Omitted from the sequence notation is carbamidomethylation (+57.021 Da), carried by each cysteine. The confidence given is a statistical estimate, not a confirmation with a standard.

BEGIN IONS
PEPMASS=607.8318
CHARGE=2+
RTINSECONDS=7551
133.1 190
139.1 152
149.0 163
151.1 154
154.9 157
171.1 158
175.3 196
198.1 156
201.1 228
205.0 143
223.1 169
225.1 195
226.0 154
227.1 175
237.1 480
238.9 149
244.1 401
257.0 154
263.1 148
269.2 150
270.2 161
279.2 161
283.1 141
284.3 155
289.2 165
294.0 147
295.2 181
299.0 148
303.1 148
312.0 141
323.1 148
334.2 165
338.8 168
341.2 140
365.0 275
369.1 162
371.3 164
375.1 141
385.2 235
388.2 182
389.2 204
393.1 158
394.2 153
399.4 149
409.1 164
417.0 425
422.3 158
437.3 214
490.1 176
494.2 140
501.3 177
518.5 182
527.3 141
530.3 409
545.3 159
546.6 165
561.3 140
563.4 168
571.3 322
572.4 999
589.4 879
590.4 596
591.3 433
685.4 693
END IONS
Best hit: (+42.01)-MENLIALVNR
Probability: 99%
Formula: C52H91N15O16S | Precursor mass error: +0.1 ppm | Protein match: Phragmoplastin (LOC101246142, A0A3Q7GIC1) | Protein positions: 1-10 | Protein's organism: Solanum lycopersicum | Precursor neutral mass: 1213.649 Da | Order taken from the database: M1-E2
Explained peaks: 175.3 is y1; 289.2 is y2; 388.2 is y3; 501.3 is y4; 572.4 is y5; 685.4 is y6; 303.1 is b2; 417.0 is b3; 530.3 is b4; 389.2 is a3

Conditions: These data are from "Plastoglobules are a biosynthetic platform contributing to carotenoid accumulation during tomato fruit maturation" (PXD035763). This one is from Solanum lycopersicum. Experimental condition: strain: Micro-Tom; material: fruit plastoglobules. Protein cleavage by trypsin. Instrument of acquisition: Orbitrap Exploris 480. Fragment tolerance: 0.5 m/z.